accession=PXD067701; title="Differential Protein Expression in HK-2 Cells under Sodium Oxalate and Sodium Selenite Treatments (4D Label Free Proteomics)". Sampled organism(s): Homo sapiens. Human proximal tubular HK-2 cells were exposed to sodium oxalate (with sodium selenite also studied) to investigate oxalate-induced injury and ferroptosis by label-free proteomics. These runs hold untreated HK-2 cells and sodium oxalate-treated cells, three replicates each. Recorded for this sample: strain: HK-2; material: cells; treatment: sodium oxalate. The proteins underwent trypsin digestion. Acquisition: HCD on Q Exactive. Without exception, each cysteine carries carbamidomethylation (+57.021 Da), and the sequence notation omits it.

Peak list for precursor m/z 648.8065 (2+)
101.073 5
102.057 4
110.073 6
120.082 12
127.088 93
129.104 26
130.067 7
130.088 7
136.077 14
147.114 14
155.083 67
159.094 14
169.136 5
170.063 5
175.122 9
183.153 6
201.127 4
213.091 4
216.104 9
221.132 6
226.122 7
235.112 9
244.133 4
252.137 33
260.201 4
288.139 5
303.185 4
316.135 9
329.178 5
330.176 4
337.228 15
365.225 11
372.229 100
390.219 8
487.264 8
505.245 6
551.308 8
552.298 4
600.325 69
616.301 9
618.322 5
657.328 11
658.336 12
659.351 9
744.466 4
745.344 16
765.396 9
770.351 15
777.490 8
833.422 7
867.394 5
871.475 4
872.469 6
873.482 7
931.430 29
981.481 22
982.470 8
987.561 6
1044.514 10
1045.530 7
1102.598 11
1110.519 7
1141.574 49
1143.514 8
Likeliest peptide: WESEFIDSQR [90%]
Mods: none | Formula: C57H81N15O20 | Theoretical neutral mass: 1295.5782 Da | Taxon: Homo sapiens | Observed mass: 1295.598 Da | Cleavage: one end was not made by the enzyme | Residues whose order the peaks leave open: S3-E4, F5-I6
Explained peaks: 175.122: y1 | 303.185: y2 | 390.219: y3 | 505.245: y4 | 765.396: y6 | 981.481: y8 | 1110.519: y9 | 316.135: b2 | 600.325: y5-H2O | 288.139: a2 | 101.073: Q immonium | 102.057: E immonium | 120.082: F immonium | 159.094: W immonium